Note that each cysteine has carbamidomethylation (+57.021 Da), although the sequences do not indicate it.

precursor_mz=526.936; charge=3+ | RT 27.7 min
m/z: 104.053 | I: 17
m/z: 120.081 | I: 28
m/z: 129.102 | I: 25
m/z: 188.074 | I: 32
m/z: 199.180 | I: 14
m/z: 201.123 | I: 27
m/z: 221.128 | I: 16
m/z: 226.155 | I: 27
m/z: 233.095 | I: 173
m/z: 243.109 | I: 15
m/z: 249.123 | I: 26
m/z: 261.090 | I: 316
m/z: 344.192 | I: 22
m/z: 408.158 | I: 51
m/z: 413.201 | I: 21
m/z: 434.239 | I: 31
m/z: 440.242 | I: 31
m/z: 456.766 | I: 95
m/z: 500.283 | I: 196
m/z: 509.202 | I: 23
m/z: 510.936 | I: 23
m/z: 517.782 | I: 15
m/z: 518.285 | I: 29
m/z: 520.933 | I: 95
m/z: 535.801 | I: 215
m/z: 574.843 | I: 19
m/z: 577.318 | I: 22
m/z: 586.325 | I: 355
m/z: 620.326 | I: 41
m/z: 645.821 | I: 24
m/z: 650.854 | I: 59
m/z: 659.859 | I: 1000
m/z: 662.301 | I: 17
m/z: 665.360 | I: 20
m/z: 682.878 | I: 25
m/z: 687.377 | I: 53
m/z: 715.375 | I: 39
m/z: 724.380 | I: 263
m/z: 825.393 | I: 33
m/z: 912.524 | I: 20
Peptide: MEFTASPKPQLSSR, very high
Cleavages seen: 7 of 13; Observed mass: 1577.786 Da; Order not fixed by the main ion series: P7-K8, P9-R14
Assigned peaks:
m/z: 104.053 | I: 17 imm M
m/z: 120.081 | I: 28 imm F
m/z: 129.102 | I: 25 ?
m/z: 188.074 | I: 32 ?
m/z: 199.180 | I: 14 ?
m/z: 201.123 | I: 27 internal-LS
m/z: 221.128 | I: 16 internal-FT-CO
m/z: 226.155 | I: 27 internal-PK
m/z: 233.095 | I: 173 a(2)+
m/z: 243.109 | I: 15 ?
m/z: 249.123 | I: 26 internal-FT
m/z: 261.090 | I: 316 b(2)+
m/z: 344.192 | I: 22 y(6)++
m/z: 408.158 | I: 51 b(3)+
m/z: 413.201 | I: 21 ?
m/z: 434.239 | I: 31 ?
m/z: 440.242 | I: 31 y(12)+++
m/z: 456.766 | I: 95 y(8)++
m/z: 500.283 | I: 196 y(9)++
m/z: 509.202 | I: 23 b(4)+
m/z: 510.936 | I: 23 ?
m/z: 517.782 | I: 15 ?
m/z: 518.285 | I: 29 ?
m/z: 520.933 | I: 95 p-H2O+++
m/z: 535.801 | I: 215 y(10)++
m/z: 574.843 | I: 19 ?
m/z: 577.318 | I: 22 y(11)-H2O++
m/z: 586.325 | I: 355 y(11)++
m/z: 620.326 | I: 41 ?
m/z: 645.821 | I: 24 ?
m/z: 650.854 | I: 59 y(12)-H2O++
m/z: 659.859 | I: 1000 y(12)++
m/z: 662.301 | I: 17 ?
m/z: 665.360 | I: 20 ?
m/z: 682.878 | I: 25 ?
m/z: 687.377 | I: 53 y(6)+
m/z: 715.375 | I: 39 y(13)-H2O++
m/z: 724.380 | I: 263 y(13)++
m/z: 825.393 | I: 33 ?
m/z: 912.524 | I: 20 y(8)+

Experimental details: The sample: run type: standard. Peptide fragmentation: HCD. The peptides are synthetic standards.